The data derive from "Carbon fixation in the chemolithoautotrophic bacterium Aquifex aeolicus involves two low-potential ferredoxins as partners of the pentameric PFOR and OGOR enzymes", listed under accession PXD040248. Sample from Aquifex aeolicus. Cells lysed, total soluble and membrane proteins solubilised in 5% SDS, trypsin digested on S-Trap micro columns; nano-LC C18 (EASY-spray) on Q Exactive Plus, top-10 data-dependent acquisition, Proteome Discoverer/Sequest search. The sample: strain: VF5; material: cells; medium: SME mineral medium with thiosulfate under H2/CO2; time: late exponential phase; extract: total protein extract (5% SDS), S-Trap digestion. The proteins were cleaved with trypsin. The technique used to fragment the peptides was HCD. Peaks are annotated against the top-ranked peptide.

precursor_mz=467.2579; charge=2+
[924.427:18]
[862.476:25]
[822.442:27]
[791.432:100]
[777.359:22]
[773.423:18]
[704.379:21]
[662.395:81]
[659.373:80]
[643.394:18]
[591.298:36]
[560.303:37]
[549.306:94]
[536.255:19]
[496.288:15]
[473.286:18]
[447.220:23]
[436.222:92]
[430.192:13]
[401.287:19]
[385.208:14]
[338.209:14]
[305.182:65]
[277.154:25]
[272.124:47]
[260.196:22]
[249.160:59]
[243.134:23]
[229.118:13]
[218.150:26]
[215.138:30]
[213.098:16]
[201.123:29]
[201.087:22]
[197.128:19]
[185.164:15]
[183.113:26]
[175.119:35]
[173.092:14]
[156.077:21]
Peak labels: 218.150: y(2) +AK; 305.182: y(3) +S; 436.222: y(4) +M; 549.306: y(5) +I; 662.395: y(6) +L; 791.432: y(7) +E; 862.476: y(8) +A; 272.124: b(3) +AAE; 385.208: b(4) +L; 201.123: y(2)-NH3; 773.423: y(7)-H2O; 173.092: internal-AE-CO; 201.087: internal-AE; 215.138: internal-EL-CO; 243.134: internal-EL
Peptide call: AAELIMSAK, confident
PTMs: none | Calculated monoisotopic mass: 932.5001 Da | Explained intensity: 52% | Backbone bonds with an ion: 7 of 8 | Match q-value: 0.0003 | Protein match: Acetolactate synthase (ilvB, O66759) | Position in protein: 201-209 | Taxon: Aquifex aeolicus | Order not shown by the fragments: A8-K9